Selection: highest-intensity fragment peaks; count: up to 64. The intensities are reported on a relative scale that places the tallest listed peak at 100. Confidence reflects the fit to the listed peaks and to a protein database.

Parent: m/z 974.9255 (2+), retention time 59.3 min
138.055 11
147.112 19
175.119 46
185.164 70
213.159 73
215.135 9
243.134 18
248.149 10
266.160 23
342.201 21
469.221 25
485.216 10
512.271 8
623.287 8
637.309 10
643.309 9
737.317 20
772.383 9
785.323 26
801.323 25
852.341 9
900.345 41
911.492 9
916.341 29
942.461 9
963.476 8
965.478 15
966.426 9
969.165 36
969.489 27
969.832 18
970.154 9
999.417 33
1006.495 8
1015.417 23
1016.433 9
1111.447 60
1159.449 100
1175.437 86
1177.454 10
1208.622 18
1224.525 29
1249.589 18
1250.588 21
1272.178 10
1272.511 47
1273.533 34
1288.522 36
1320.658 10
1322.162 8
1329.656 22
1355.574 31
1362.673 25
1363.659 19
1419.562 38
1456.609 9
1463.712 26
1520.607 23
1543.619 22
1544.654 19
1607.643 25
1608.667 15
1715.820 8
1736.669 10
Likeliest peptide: VLESTMIC(+57.02)VDNSDYM(+15.99)R [0.75]; alternatively VLESTM(+15.99)IC(+57.02)VDNSDYMR [0.20]
The peaks do not settle the modification site.
Neutral mass: 1947.836 Da
Fragment annotation (first sequence):
y1: 175.119
a2: 185.164
b2: 213.159
b3: 342.201
y3: 485.216
b5-H2O: 512.271
b6-H2O: 643.309
y6-CH4SO: 737.317
y6: 801.323
y7-CH4SO: 852.341
y7: 916.341
y8: 1015.417
y9-CH4SO: 1111.447
y9: 1175.437
y10-CH4SO: 1224.525
y10: 1288.522
y11-CH4SO: 1355.574
y11: 1419.562
y12-CH4SO: 1456.609
y12: 1520.607
y13: 1607.643
y14: 1736.669

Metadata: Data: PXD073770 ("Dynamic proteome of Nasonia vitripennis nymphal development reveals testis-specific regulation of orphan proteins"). Organism: Nasonia vitripennis. Digestion of the proteins employed trypsin. MS/MS acquired on Q Exactive HF.